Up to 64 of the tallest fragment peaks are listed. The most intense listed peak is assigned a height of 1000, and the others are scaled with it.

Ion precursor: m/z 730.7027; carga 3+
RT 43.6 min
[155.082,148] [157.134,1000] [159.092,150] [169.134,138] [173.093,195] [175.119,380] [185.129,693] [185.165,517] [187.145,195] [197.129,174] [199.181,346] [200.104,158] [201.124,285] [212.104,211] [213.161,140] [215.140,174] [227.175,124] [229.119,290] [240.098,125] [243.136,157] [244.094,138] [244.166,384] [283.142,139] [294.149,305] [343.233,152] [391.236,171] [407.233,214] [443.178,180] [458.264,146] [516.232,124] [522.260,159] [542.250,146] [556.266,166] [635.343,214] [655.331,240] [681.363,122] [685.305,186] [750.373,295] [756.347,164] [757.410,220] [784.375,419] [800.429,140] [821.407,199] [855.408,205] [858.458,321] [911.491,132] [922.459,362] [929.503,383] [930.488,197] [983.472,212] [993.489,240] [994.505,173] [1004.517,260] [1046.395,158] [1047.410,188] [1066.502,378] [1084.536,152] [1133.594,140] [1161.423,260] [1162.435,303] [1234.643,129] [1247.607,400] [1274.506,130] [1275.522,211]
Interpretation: VPTDEIEAQTLATADLDLM[Oxidation]K (99%)
Modified residues: oxidation on M19; Chemical formula: C93H156N22O36S; Calculated monoisotopic mass: 2189.0773 Da; Precursor error: +4.1 ppm; Explained intensity: 37%; Protein: Anion exchange protein 2 (SLC4A2, P04920); Neutral mass: 2189.086 Da; Residues whose order the peaks leave open: V1-P2, T3-E5, T10-L11, M19-K20
Assignments: 169.13 a2, 197.13 b2, 294.15 y2, 343.23 y3-CH4SO, 407.23 y3, 443.18 int(PTDE), 458.26 y4-CH4SO, 522.26 y4, 542.25 b5, 556.27 int(PTDEI), 635.34 y5, 655.33 b6, 685.31 int(PTDEIE), 750.37 y6, 757.41 y7-CH4SO, 784.38 b7, 821.41 y7, 855.41 b8, 858.46 y8-CH4SO, 922.46 y8, 929.50 y9-CH4SO, 983.47 b9, 993.49 y9, 1066.50 b10-H2O

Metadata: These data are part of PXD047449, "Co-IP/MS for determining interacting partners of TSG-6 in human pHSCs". Sample: Homo sapiens. Sample details: material: primary hepatic stellate cells; treatment: recombinant His-tagged TSG-6; time: 2 h; extract: anti-His tag co-immunoprecipitation. The peptides come from proteins digested with trypsin. Recorded with HCD fragmentation (instrument: Orbitrap Fusion).